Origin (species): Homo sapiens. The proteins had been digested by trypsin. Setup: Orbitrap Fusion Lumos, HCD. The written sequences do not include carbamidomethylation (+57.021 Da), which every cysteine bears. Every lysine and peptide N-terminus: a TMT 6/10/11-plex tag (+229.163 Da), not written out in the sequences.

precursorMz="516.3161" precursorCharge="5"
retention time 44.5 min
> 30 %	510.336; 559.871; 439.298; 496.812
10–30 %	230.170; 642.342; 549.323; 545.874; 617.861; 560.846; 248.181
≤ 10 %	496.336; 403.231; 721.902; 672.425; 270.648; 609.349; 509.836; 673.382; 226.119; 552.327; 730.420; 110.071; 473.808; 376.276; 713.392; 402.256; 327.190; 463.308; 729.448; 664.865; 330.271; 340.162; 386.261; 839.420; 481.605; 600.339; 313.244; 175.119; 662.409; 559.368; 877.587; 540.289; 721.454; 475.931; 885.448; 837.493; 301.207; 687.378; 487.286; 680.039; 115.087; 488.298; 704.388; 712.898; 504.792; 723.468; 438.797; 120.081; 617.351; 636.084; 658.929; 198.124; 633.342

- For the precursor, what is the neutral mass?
  Evaluating 5 × (m/z − 1.00728) gives 2576.544 Da.

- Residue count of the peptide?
  15 amino acid residues.

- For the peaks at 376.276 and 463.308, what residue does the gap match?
  The gap is 87.032, which matches serine (S), residue mass 87.032.

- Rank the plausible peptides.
  ATFIKVPQNQN[Deamidated]GKSK - confident

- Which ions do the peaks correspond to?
  510.336 -> b5(2+) | 559.871 -> b6(2+) | 439.298 -> y4(2+) | 496.812 -> y5(2+) | 230.170 -> tag ion | 549.323 -> b3 | 617.861 -> y7(2+) | 560.846 -> y6(2+) | 721.902 -> y9-17(2+) | 672.425 -> b8(2+) | 609.349 -> y7-17(2+) | 673.382 -> y8-17(2+) | 226.119 -> internal-PQ | 552.327 -> y6-17(2+) | 730.420 -> y9(2+) | 376.276 -> y1 | 402.256 -> b2 | 463.308 -> y2 | 729.448 -> b9(2+) | 340.162 -> internal-PQN | 662.409 -> b4 | 877.587 -> y4 | 301.207 -> b1 | 487.286 -> y9(3+) | 488.298 -> y5-17(2+) | 120.081 -> immonium F | 617.351 -> internal-N[Deamidated]GKS | 198.124 -> internal-PQ-28

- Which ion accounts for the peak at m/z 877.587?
  At m/z 877.587: y4, corresponding to the last 4 residues (GKSK), charge 1+.

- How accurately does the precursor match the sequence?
  A theoretical m/z of 516.3165 puts the error at -0.8 ppm.

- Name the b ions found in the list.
  b1, b2, b3, b4, b5, b6, b8 and b9.